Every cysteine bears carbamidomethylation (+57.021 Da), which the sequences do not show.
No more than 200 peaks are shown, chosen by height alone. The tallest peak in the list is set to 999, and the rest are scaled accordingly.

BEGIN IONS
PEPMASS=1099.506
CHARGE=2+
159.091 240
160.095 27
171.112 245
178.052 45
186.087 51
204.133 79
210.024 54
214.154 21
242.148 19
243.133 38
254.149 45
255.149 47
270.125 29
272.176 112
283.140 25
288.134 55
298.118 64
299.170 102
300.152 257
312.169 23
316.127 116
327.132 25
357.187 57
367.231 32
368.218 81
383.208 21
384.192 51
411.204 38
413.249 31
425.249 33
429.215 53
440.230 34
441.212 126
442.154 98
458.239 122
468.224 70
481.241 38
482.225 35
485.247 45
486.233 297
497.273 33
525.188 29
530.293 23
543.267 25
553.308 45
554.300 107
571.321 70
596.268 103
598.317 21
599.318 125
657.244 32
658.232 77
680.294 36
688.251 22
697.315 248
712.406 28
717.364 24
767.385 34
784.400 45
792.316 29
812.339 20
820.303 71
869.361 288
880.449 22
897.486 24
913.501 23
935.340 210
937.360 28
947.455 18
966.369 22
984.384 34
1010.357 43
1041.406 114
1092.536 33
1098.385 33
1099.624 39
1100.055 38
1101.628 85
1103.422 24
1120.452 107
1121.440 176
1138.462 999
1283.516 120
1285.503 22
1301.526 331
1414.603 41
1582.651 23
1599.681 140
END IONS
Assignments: y2 +GK (204.13), y4 +YN(deam) (482.23), y5 +N (596.27), y6 +T (697.32), y7 +D (812.34), y8 +G (869.36), y9 +D (984.38), y10 +G (1041.41), y11 +P (1138.46), y12 +Y (1301.53), y13 +I (1414.60), y15 +GQ (1599.68), b2 +GL (171.11), b3 +E (300.15), b4 +W (486.23), b5 +I (599.32), b7 +GQ (784.40), b8 +I (897.49), y6-NH3 (680.29), y9-H2O (966.37), y11-H2O (1120.45), y11-NH3 (1121.44), y12-H2O (1283.52), y15-NH3 (1582.65), b4-H2O (468.22), b8-NH3 (880.45), a4 (458.24), a5 (571.32), int GQ (186.09), int QI-CO (214.15), int QI (242.15), int LE (243.13), int EW-CO (288.13), int EW-H2O (298.12), int IGQ (299.17), int EW (316.13), int PGDG (327.13), int LEW-H2O (411.20), int LEW (429.22), int PGDGD (442.15), int WIGQ (485.25), imm(W) (159.09), imm(W) iso1 (160.10)
Hits:
#1 GLEWIGQIYPGDGDTNYN(deam)GK	good
#2 GLEWIGQIYPGDGDTN(deam)YNGK	speculative
Modified residues: deamidation on N18
Share of listed intensity explained: 71%
Bond coverage: 15 of 19
Neutral mass: 2196.997 Da
Order taken from the database: G1-L2, G6-Q7, Y17-N18, G19-K20

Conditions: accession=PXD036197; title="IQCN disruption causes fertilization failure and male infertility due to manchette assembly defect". This sample is of Mus musculus origin. The study examines how loss of the IQ-motif protein IQCN causes sperm head defects and fertilization failure. Calmodulin was immunoprecipitated from testes of wild-type and Iqcn knockout mice (two per group) and co-precipitated proteins were quantified label-free by LC-MS to find calmodulin-binding proteins altered by IQCN loss. The sample: strain: C57BL/6J; material: testis; time: 8 weeks of age; extract: calmodulin immunoprecipitation eluate. Protein cleavage by trypsin. Data acquired on Q Exactive HF. These are deconvoluted peaks, so an ion of higher charge, the precursor included, can appear at its 1+ m/z.